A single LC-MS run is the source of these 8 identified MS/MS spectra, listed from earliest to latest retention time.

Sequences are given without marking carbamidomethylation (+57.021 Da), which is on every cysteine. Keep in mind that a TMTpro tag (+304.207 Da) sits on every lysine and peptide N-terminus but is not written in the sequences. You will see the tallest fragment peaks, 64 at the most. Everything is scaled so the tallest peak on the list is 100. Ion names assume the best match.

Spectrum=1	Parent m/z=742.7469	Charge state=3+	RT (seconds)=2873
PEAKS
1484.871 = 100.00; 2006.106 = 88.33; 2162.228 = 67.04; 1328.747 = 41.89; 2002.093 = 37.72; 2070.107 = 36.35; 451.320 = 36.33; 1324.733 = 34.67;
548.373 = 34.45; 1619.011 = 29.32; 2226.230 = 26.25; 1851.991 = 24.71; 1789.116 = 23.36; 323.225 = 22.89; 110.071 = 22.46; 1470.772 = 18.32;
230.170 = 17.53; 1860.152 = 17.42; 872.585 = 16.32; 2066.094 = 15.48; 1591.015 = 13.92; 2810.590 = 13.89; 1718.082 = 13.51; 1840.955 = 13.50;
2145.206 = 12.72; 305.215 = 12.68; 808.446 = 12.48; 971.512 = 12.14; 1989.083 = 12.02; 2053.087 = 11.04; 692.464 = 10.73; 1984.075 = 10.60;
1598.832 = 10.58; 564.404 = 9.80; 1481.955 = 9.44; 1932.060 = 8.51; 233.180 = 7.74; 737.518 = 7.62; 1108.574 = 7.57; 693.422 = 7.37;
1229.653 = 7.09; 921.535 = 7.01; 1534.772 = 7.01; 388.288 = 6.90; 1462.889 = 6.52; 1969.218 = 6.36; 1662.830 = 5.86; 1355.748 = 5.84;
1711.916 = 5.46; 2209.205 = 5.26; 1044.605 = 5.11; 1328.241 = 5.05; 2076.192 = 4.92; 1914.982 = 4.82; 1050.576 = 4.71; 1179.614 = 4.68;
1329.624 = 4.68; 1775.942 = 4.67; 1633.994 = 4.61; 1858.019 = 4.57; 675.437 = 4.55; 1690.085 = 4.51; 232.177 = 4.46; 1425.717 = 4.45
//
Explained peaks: 451.320 (y1 +K), 564.404 (y2 +L), 692.464 (y3 +Q), 921.535 (y5 +ND), 1050.576 (y6 +E), 1179.614 (y7 +E), 737.518 (b1 +K), 1534.772 (b7), 1662.830 (b8 +Q), 675.437 (y3-NH3), 1425.717 (y9-CH4SO), 1355.748 (b6-CH4SO), 1470.772 (b7-CH4SO), 1598.832 (b8-CH4SO), 1711.916 (b9-CH4SO), 872.585 (a2), 2226.230 (precursor), 305.215 (whole tag)
Possible sequences:
* KYM(+15.99)EENDQLK (fairly high, 90%)
Intensity explained: 19% | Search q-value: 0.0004 | From protein: B-cell receptor-associated protein (Bcap31, A0A0G2JXK2) | Organism: Rattus norvegicus | Precursor neutral mass: 2225.219 Da

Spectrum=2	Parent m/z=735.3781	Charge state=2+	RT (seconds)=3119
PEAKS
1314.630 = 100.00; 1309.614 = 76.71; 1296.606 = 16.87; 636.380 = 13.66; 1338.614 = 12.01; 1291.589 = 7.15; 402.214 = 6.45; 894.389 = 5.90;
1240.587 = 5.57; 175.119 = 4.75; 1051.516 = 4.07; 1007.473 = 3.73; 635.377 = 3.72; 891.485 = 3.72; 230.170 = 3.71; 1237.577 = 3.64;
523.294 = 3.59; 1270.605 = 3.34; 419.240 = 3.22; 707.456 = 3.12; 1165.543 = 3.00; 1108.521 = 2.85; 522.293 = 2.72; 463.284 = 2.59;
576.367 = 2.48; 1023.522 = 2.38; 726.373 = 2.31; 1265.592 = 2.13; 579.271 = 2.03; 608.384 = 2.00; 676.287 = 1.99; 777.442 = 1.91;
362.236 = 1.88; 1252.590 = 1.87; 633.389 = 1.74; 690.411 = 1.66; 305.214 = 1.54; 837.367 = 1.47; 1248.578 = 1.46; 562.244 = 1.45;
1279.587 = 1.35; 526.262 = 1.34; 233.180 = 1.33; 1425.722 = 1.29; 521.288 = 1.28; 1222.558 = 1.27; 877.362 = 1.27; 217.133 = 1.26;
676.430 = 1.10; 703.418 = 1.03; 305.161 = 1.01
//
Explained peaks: 175.119 (y1 +R), 419.240 (y3 +PF), 579.271 (y4 +C), 837.367 (y7 +GSN), 894.389 (y8 +G), 1007.473 (y9 +L), 1108.521 (y10 +T), 362.236 (b1 +G), 463.284 (b2 +T), 576.367 (b3 +L), 633.389 (b4 +G), 690.411 (b5 +G), 777.442 (b6 +S), 891.485 (b7 +N), 1051.516 (b8 +C), 305.161 (y2-NH3), 402.214 (y3-NH3), 562.244 (y4-NH3), 676.287 (y5-NH3), 877.362 (y8-NH3), 1023.522 (a8), 726.373 (precursor-H2O^2), 305.214 (whole tag)
Possible sequences:
* GTLGGSNCPFR (high, 99%)
Intensity explained: 18% | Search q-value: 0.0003 | From protein: Heme oxygenase 2 (Hmox2, P23711) | Organism: Rattus norvegicus | Precursor neutral mass: 1468.742 Da

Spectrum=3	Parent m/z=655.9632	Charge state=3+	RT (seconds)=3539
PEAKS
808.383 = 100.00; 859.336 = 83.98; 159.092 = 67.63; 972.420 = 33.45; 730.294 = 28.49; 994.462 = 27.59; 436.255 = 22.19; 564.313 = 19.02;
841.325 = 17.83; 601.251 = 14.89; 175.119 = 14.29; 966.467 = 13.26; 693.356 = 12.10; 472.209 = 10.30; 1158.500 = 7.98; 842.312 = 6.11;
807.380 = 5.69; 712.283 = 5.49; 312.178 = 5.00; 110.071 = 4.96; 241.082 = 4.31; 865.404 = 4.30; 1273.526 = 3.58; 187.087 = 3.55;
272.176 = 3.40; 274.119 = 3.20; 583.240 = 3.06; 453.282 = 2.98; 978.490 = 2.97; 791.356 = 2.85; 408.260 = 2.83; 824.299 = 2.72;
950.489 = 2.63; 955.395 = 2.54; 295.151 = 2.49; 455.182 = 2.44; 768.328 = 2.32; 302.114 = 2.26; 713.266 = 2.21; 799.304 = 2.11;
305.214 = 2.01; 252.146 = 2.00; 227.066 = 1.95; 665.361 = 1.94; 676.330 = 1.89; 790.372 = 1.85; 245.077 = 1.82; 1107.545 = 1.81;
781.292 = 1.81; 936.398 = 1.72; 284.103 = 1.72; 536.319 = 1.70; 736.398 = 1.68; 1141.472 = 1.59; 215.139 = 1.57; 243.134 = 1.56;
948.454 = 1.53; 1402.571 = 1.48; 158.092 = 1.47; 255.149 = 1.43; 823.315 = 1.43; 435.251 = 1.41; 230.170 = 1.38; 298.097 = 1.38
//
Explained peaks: 175.119 (y1 +R), 312.178 (y2 +H), 472.209 (y3 +C), 601.251 (y4 +E), 730.294 (y5 +E), 859.336 (y6 +E), 972.420 (y7 +I), 1158.500 (y8 +W), 1273.526 (y9 +D), 1402.571 (y10 +E), 436.255 (b1 +M), 564.313 (b2 +Q), 693.356 (b3 +E), 808.383 (b4 +D), 994.462 (b5 +W), 1107.545 (b6 +I), 158.092 (y1-NH3), 295.151 (y2-NH3), 455.182 (y3-NH3), 583.240 (y4-H2O), 712.283 (y5-H2O), 713.266 (y5-NH3), 841.325 (y6-H2O), 842.312 (y6-NH3), 955.395 (y7-NH3), 1141.472 (y8-NH3), 676.330 (b3-NH3), 790.372 (b4-H2O), 791.356 (b4-NH3), 408.260 (a1), 536.319 (a2), 665.361 (a3), 966.467 (a5), 215.139 (int(IE-CO)), 227.066 (int(ED-H2O)), 243.134 (int(IE)), 245.077 (int(ED)), 274.119 (int(DW-CO)), 298.097 (int(CH)), 302.114 (int(DW)), 110.071 (H immonium), 159.092 (W immonium), 305.214 (whole tag)
Possible sequences:
* MQEDWIEEECHR (high, 99%)
Intensity explained: 91% | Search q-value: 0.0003 | From protein: Syntaphilin (Snph, B5DF41) | Organism: Rattus norvegicus | Precursor neutral mass: 1964.868 Da

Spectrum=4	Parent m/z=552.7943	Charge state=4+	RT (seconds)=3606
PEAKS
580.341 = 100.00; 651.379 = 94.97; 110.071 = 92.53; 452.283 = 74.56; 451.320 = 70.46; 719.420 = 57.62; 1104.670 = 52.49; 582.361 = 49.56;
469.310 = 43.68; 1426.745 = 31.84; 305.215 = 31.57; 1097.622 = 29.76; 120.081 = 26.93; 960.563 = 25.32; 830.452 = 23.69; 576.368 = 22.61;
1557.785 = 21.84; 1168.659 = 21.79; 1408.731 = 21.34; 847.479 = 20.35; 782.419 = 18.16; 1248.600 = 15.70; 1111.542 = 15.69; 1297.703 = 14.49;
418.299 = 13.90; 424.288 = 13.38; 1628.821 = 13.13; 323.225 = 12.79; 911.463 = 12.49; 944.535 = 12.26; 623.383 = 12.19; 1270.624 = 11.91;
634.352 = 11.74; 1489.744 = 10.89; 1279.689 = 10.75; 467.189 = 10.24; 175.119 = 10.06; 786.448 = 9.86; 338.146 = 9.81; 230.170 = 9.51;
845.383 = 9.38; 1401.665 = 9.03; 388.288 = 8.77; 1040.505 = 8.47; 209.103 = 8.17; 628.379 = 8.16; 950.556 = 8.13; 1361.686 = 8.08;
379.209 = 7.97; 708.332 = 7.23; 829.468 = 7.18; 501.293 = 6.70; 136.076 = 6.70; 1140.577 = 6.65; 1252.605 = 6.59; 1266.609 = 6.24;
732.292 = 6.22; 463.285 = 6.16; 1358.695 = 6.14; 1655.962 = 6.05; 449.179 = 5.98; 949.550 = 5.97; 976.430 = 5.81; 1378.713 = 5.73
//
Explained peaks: 451.320 (y1 +K), 582.361 (y2 +M), 719.420 (y3 +H), 847.479 (y4 +Q), 960.563 (y5 +L), 1097.622 (y6 +H), 1168.659 (y7 +A), 1297.703 (y8 +E), 1426.745 (y9 +E), 1557.785 (y10 +M), 1628.821 (y11 +A), 452.283 (b1 +F), 580.341 (b2 +Q), 651.379 (b3 +A), 782.419 (b4 +M), 911.463 (b5 +E), 1040.505 (b6 +E), 1111.542 (b7 +A), 1248.600 (b8 +H), 1361.686 (b9 +L), 1489.744 (b10 +Q), 829.468 (y4-H2O), 830.452 (y4-NH3), 1279.689 (y8-H2O), 1408.731 (y9-H2O), 634.352 (b3-NH3), 424.288 (a1), 623.383 (a3), 209.103 (int(AH)), 338.146 (int(EAH)), 379.209 (int(HLQ)), 467.189 (int(EEAH)), 110.071 (H immonium), 120.081 (F immonium), 305.215 (whole tag)
Possible sequences:
* FQAMEEAHLQHMK (high, 99%)
Intensity explained: 75% | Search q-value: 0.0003 | From protein: FCH and mu domain containing endocytic adaptor 1 (Fcho1, D3ZIM5) | Organism: Rattus norvegicus | Precursor neutral mass: 2207.148 Da

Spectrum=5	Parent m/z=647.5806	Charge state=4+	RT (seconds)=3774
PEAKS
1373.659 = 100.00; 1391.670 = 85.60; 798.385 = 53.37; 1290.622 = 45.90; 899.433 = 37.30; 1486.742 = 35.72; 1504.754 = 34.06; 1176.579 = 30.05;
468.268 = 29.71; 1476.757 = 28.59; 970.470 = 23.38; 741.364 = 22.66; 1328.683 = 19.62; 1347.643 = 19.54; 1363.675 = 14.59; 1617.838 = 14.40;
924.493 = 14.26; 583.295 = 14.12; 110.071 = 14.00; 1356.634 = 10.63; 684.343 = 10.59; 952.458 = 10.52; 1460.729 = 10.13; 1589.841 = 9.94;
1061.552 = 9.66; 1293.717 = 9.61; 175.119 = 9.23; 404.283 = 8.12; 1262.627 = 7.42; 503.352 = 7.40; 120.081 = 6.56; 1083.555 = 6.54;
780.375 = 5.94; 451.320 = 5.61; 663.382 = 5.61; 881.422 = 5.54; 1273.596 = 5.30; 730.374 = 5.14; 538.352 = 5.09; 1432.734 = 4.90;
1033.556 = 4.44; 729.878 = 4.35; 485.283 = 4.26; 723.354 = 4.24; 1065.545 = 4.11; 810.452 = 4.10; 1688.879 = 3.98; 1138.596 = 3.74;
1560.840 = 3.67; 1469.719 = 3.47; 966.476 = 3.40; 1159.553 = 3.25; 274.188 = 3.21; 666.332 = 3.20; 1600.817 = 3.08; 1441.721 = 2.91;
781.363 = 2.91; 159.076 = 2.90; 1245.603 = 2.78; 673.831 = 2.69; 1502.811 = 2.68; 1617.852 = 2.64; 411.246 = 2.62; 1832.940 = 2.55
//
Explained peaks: 175.119 (y1 +R), 274.188 (y2 +V), 411.246 (y3 +H), 468.268 (y4 +G), 583.295 (y5 +D), 684.343 (y6 +T), 741.364 (y7 +G), 798.385 (y8 +G), 899.433 (y9 +T), 970.470 (y10 +A), 1083.555 (y11 +L), 404.283 (b1 +V), 503.352 (b2 +V), 663.382 (b3 +C), 810.452 (b4 +F), 924.493 (b5 +N), 1061.552 (b6 +H), 1176.579 (b7 +D), 1290.622 (b8 +N), 1391.670 (b9 +T), 1504.754 (b10 +L), 1617.838 (b11 +L), 1688.879 (b12 +A), 666.332 (y6-H2O), 723.354 (y7-H2O), 780.375 (y8-H2O), 781.363 (y8-NH3), 881.422 (y9-H2O), 952.458 (y10-H2O), 1065.545 (y11-H2O), 1159.553 (b7-NH3), 1273.596 (b8-NH3), 1373.659 (b9-H2O), 1486.742 (b10-H2O), 1600.817 (b11-NH3), 1033.556 (a6), 1262.627 (a8), 1363.675 (a9), 1476.757 (a10), 1589.841 (a11), 159.076 (int(TG)), 110.071 (H immonium), 120.081 (F immonium)
Possible sequences:
* VVCFNHDNTLLATGGTDGHVR (high, 99%)
Intensity explained: 85% | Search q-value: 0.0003 | Precursor neutral mass: 2586.293 Da

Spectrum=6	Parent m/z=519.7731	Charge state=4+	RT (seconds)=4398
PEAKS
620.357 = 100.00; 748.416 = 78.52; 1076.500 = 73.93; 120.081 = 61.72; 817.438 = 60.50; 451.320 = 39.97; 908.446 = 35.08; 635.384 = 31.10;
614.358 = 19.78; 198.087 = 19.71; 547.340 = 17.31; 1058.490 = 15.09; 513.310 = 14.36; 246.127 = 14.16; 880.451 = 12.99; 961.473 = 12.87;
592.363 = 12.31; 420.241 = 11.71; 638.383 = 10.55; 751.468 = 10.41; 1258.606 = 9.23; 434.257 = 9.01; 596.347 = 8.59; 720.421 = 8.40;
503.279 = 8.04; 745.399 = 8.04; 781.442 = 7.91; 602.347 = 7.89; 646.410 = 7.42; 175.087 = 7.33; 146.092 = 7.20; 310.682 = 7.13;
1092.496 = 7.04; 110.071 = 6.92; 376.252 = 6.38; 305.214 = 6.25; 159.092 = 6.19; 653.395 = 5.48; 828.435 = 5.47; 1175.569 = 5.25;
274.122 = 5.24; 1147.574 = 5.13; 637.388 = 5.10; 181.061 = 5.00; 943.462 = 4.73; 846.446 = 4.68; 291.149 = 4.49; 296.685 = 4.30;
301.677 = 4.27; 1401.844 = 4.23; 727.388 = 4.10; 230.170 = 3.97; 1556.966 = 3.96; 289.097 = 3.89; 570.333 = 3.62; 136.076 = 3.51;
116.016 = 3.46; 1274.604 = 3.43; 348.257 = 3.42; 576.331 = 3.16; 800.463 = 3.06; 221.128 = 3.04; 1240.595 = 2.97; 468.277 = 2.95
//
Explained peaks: 451.320 (y1 +K), 653.395 (y2 +W(+15.99)), 800.463 (y3 +F), 376.252 (b1 +A), 513.310 (b2 +H), 614.358 (b3 +T), 745.399 (b4 +M), 846.446 (b5 +T), 961.473 (b6 +D), 1076.500 (b7 +D), 1175.569 (b8 +V), 635.384 (y2-H2O), 596.347 (b3-H2O), 727.388 (b4-H2O), 828.435 (b5-H2O), 943.462 (b6-H2O), 1058.490 (b7-H2O), 1258.606 (b9-H2O), 348.257 (a1), 1147.574 (a8), 110.071 (H immonium), 120.081 (F immonium), 159.092 (W immonium), 305.214 (whole tag)
Possible sequences:
* AHTMTDDVTFW(+15.99)K (high, 99%)
Intensity explained: 41% | From protein: Clathrin heavy chain 1 (Cltc, P11442) | Organism: Rattus norvegicus | Precursor neutral mass: 2075.063 Da

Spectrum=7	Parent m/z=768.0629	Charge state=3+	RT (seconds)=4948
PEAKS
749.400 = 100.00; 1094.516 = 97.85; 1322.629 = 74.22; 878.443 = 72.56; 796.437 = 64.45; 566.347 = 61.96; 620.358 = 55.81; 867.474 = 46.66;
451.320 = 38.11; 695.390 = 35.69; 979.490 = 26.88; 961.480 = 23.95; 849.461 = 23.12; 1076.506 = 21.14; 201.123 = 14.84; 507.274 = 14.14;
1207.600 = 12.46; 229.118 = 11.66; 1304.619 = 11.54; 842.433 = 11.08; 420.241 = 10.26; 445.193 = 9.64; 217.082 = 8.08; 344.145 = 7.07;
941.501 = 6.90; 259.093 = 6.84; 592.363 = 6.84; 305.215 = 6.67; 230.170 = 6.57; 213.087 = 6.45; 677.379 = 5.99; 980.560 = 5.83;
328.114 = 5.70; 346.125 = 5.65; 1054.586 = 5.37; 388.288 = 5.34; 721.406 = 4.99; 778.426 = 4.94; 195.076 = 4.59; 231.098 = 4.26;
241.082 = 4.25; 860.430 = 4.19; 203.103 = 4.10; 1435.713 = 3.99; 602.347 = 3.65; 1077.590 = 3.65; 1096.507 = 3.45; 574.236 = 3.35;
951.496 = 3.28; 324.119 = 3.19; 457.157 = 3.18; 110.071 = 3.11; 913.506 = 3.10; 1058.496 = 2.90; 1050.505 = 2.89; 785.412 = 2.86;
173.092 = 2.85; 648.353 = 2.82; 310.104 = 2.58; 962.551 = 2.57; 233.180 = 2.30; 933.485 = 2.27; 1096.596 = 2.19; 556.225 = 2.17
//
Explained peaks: 451.320 (y1 +K), 566.347 (y2 +D), 695.390 (y3 +E), 796.437 (y4 +T), 867.474 (y5 +A), 980.560 (y6 +I), 420.241 (b1 +D), 507.274 (b2 +S), 620.358 (b3 +L), 749.400 (b4 +E), 878.443 (b5 +E), 979.490 (b6 +T), 1094.516 (b7 +D), 1207.600 (b8 +I), 1322.629 (b9 +D), 1435.713 (b10 +I), 677.379 (y3-H2O), 778.426 (y4-H2O), 849.461 (y5-H2O), 962.551 (y6-H2O), 602.347 (b3-H2O), 860.430 (b5-H2O), 961.480 (b6-H2O), 1076.506 (b7-H2O), 1304.619 (b9-H2O), 592.363 (a3), 721.406 (a4), 951.496 (a6), 173.092 (int(AT)), 201.123 (int(SL)), 203.103 (int(ET-CO)), 213.087 (int(ET-H2O)), 217.082 (int(TD)), 229.118 (int(DI)), 231.098 (int(ET)), 241.082 (int(EE-H2O)), 259.093 (int(EE)), 328.114 (int(ETD-H2O)), 344.145 (int(DID)), 346.125 (int(ETD)), 445.193 (int(TDID)), 305.215 (whole tag)
Possible sequences:
* DSLEETDIDIATEDK (high, 99%)
Intensity explained: 92% | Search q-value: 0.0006 | From protein: 3',5'-cyclic-AMP phosphodiesterase 4B (Pde4b, P14646) | Organism: Rattus norvegicus | Precursor neutral mass: 2301.167 Da

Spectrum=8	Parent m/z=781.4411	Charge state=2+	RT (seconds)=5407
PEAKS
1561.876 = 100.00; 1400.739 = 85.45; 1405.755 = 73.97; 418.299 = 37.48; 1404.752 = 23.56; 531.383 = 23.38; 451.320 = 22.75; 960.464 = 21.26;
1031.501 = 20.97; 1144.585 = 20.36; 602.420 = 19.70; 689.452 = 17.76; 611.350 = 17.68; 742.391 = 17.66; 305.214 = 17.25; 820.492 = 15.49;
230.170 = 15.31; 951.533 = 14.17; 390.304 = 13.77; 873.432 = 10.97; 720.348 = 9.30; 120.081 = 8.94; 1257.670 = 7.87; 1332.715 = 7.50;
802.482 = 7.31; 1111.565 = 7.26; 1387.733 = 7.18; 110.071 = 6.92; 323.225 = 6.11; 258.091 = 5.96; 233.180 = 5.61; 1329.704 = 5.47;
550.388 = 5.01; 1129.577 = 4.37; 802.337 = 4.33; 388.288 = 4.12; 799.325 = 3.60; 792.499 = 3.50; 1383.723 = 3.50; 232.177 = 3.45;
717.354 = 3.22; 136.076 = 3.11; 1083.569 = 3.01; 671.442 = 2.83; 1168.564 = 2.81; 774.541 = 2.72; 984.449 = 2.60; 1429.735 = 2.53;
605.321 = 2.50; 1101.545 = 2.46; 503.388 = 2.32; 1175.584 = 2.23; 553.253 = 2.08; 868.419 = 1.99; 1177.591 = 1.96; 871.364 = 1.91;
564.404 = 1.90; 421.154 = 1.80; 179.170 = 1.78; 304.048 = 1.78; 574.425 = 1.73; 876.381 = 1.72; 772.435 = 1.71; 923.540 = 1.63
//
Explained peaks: 451.320 (y1 +K), 611.350 (y2 +C), 742.391 (y3 +M), 873.432 (y4 +M), 960.464 (y5 +S), 1031.501 (y6 +A), 1144.585 (y7 +L), 418.299 (b1 +L), 531.383 (b2 +L), 602.420 (b3 +A), 689.452 (b4 +S), 820.492 (b5 +M), 951.533 (b6 +M), 1111.565 (b7 +C), 671.442 (b4-H2O), 802.482 (b5-H2O), 390.304 (a1), 503.388 (a2), 574.425 (a3), 792.499 (a5), 923.540 (a6), 1083.569 (a7), 772.435 (precursor-H2O^2), 1561.876 (precursor), 421.154 (int(ASMM)), 305.214 (whole tag)
Possible sequences:
* LLASMMCK (high, 99%)
Intensity explained: 56% | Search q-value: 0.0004 | From protein: Phosphoribosyl pyrophosphate synthase-associated protein 2 (Prpsap2, O08618) | Organism: Rattus norvegicus | Precursor neutral mass: 1560.868 Da

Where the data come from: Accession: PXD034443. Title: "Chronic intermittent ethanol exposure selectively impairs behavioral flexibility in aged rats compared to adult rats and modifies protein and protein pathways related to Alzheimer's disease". The analysed material came from Rattus norvegicus. Sample details: material: hippocampus; time: young adult (8 weeks old at start); tmt mix: ethanol gavage and water gavage rats; fraction: 4. Enzymatic digestion was performed using trypsin. Mass spectrometer: Q Exactive HF.